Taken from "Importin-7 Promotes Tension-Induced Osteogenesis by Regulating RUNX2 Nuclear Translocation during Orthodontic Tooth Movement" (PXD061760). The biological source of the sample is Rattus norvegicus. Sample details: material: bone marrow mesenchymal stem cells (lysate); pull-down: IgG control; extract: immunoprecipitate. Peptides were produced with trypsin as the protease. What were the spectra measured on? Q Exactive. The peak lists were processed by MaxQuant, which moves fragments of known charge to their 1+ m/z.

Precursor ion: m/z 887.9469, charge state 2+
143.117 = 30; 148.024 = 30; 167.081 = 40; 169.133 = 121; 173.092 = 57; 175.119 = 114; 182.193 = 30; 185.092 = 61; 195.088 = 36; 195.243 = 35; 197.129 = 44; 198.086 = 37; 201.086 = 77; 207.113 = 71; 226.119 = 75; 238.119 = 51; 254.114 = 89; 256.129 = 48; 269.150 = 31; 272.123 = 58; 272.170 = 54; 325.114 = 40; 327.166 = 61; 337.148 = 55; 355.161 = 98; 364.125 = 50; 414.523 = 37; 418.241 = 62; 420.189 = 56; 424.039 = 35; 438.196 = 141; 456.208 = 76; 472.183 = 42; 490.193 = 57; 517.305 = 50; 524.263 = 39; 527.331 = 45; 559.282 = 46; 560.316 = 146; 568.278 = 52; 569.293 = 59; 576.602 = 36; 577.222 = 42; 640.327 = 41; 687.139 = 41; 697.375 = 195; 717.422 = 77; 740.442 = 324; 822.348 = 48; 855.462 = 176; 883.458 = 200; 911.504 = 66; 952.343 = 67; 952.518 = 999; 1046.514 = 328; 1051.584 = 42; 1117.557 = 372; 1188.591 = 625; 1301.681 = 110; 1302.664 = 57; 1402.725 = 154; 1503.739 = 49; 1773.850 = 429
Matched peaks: y1 +R 175.119, y5 560.316, y6 +H 697.375, y7 +W 883.458, y8 +Y 1046.514, y9 +A 1117.557, y9 2+ 559.282, y10 +A 1188.591, y11 +I 1301.681, y12 +T 1402.725, b2 +EA 201.086, b3 +A 272.123, b3-H2O 254.114, b4-H2O 355.161, b5-H2O 456.208, b6-H2O 569.293, b7-H2O 640.327, a2 173.092, int HG 195.088
Interpretation: EAATTIAAYWHGTARR
Estimated confidence: very likely
Not ruled out: n/a
Molecular formula: C78H119N25O23
Monoisotopic mass: 1773.8911 Da
Matched intensity: 42%
Protein: Isoform B of Unconventional myosin-Ib (Myo1b, Q05096-2)
Residues: 781-796
Organism: Rattus norvegicus
Observed mass: 1773.879 Da
Residues whose order the peaks leave open: E1-A2, G12-R15